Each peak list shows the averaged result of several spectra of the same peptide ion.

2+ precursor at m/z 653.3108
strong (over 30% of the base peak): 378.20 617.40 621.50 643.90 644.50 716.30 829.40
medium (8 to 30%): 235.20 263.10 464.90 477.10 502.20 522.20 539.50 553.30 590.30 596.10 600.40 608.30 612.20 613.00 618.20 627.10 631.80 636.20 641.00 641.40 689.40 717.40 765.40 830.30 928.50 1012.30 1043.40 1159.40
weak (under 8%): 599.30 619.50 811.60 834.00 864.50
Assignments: y4 at 502.20; y5 +D at 617.40; y6 +V at 716.30; y7 +L at 829.40; y8 +V at 928.50; y8++ at 464.90; y9 +D at 1043.40; y9++ at 522.20; y10++ +F at 596.10; b2 +DF at 263.10; b3 +D at 378.20; b4 +V at 477.10; b5 +L at 590.30; b6 +V at 689.40; b10 at 1159.40; y5-H2O at 599.30; a2 at 235.20; p-H2O++ at 644.50; y6 13C at 717.40; y7 13C at 830.30
Leading candidate: DFDVLVDHAM[Oxidation]K
Certainty: near certain
Molecular formula: C57H88N14O19S
Bond coverage: 8 of 10
Source protein: Alcohol dehydrogenase 4 (adh4, Q09669)

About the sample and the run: This one is from Schizosaccharomyces pombe. Fragmentation mode: CID. MS2 resolution: low (0.5 m/z tolerance).